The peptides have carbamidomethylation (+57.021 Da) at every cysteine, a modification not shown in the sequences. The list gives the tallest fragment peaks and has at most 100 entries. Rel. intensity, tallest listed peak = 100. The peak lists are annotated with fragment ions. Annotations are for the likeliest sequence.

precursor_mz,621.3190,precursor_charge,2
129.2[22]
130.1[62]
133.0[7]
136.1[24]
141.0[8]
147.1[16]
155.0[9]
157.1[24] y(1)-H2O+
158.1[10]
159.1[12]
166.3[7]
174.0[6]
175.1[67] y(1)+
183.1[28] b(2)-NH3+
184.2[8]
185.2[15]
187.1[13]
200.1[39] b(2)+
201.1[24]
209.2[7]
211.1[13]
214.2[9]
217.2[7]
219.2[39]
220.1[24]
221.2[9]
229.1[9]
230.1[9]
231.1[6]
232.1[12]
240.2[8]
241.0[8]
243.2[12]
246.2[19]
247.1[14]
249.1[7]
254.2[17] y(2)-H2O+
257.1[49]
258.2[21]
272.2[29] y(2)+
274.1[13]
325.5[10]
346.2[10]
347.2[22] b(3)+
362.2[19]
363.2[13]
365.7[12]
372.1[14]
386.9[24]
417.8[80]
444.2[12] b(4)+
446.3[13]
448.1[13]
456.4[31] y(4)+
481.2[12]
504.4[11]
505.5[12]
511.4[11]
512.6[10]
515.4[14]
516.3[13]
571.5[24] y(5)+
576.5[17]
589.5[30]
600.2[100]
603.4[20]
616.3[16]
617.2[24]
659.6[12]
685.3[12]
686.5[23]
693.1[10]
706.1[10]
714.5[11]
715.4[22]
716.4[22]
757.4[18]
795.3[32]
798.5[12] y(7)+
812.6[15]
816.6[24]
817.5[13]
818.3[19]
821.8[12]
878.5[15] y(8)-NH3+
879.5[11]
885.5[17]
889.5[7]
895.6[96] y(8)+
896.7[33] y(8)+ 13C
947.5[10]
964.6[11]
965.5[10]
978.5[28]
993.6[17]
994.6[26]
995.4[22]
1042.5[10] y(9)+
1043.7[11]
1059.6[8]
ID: AQM[+15.9949]PLNDALPR
Confidence in the match: 0.99
Alternatives: n/a
Formula: C52H88N16O17S | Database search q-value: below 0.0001 | Residues the ladder does not order: A1-Q2, L5-N6, A8-L9

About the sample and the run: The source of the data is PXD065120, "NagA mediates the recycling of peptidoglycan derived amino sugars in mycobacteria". The sample analysed here came from Mycolicibacterium smegmatis. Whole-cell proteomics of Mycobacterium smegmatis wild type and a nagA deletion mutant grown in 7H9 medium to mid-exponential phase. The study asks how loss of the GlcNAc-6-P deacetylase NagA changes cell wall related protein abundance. The sample: material: whole cells; medium: Middlebrook 7H9; time: mid-exponential phase (OD600 0.8); genotype: nagA deletion mutant. Cleavage enzyme: trypsin. The experiment used Orbitrap Fusion as its mass spectrometer. The fragment scans are low resolution (about ±0.5 m/z).